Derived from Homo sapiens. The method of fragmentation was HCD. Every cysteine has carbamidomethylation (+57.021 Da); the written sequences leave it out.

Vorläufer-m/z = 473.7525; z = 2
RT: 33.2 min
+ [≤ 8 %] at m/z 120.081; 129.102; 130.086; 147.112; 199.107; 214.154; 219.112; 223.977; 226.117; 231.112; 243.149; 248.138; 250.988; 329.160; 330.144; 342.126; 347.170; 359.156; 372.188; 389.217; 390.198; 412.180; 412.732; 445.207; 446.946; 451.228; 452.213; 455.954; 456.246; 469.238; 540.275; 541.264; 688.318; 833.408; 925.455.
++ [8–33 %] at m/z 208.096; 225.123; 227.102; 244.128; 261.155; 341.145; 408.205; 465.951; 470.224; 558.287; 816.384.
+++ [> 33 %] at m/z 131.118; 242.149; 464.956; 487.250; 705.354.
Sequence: LQFAPENK
Match probability: 0.99
Modifications: none; Precursor mass error: -1.6 ppm; Protein match: Protein kintoun (DNAAF2, Q9NVR5); Order not fixed by the main ion series: none
Peak annotations:
120.081: immonium F
129.102: y(1)-H2O
130.086: y(1)-NH3
147.112: y(1)
199.107: int PE-CO
214.154: a(2)
219.112: int FA
225.123: b(2)-NH3
227.102: int PE
242.149: b(2)
244.128: y(4)²⁺
261.155: y(2)
341.145: int PEN
347.170: int QFA
372.188: b(3)-NH3
389.217: b(3)
390.198: y(3)
408.205: y(7)-H2O²⁺
412.180: int APEN
445.207: int FAPE
469.238: y(4)-H2O
470.224: y(4)-NH3
487.250: y(4)
540.275: b(5)-NH3
541.264: y(5)-NH3
558.287: y(5)
705.354: y(6)
816.384: y(7)-NH3
833.408: y(7)